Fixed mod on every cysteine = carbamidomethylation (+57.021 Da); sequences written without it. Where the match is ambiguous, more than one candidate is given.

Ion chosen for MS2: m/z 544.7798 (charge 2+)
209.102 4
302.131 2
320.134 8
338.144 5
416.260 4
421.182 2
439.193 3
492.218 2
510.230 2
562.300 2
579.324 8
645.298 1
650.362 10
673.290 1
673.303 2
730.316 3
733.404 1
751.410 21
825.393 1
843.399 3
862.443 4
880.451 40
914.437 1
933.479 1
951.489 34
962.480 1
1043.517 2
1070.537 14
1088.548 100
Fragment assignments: 209.102 [b2] | 320.134 [b3-H2O] | 338.144 [b3] | 416.260 [y4] | 421.182 [b4-H2O] | 439.193 [b4] | 492.218 [b5-H2O] | 510.230 [b5] | 562.300 [y5-NH3] | 579.324 [y5] | 645.298 [a6] | 650.362 [y6] | 673.290 [b6] | 730.316 [b7] | 733.404 [y7-H2O] | 751.410 [y7] | 825.393 [b8-H2O] | 843.399 [b8] | 862.443 [y8-H2O] | 880.451 [y8] | 914.437 [b9] | 933.479 [y9-H2O] | 951.489 [y9] | 1088.548 [parent]
ID: HAETAYGLAR
P(correct): 0.99
Molecular formula: C47H73N15O15
Theoretical neutral mass: 1087.5411 Da
Error: +3.7 ppm
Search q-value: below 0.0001
Species: Caulobacter vibrioides
Order not fixed by the main ion series: none

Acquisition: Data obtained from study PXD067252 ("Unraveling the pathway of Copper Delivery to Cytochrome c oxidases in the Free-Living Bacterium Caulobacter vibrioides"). Material from Caulobacter vibrioides NA1000 was analysed. The sample: strain: NA1000; material: whole cells. The peptides come from proteins digested with trypsin. MS/MS acquired on timsTOF Pro.